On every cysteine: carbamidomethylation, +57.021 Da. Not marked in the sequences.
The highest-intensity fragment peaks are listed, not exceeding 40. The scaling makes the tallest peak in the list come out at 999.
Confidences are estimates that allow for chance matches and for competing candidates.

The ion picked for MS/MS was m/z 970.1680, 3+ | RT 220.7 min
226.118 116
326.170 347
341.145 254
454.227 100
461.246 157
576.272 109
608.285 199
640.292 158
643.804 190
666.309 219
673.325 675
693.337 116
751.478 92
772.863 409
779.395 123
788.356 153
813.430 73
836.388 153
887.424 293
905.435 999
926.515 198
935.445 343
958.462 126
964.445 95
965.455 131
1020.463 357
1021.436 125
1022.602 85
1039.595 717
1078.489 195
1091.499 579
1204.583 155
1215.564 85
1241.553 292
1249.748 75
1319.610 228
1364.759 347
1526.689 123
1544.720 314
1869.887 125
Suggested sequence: CKPVVQTLLPLDPQDIADPEDEIFR
ID confidence: 90%
Modified residues: only the fixed ones | Mass error: +4.6 ppm | Matched intensity: 66% | Bonds covered: 9 of 24 | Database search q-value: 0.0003 | Cleavage: one end was not made by the enzyme
Peak labels:
y7	905.435
b9	1039.595
y9	1091.499
y13++	772.863
y8	1020.463
int PLD	326.170
b12	1364.759
y16++	935.445
y13	1544.720
y7-H2O	887.424
int DPQ	341.145
y11	1319.610
int PLDPQD	666.309
b8	926.515
int PQDIAD	640.292
y10	1204.583
y16	1869.887
int PQ	226.118
int LDPQ	454.227
b7	813.430

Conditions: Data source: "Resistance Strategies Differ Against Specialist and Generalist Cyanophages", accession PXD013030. Conditions of this sample: organism: Synechococcus; treatment: cyanophage infection. The sample was digested using trypsin. Fragmentation was carried out by HCD, with Q Exactive as the instrument.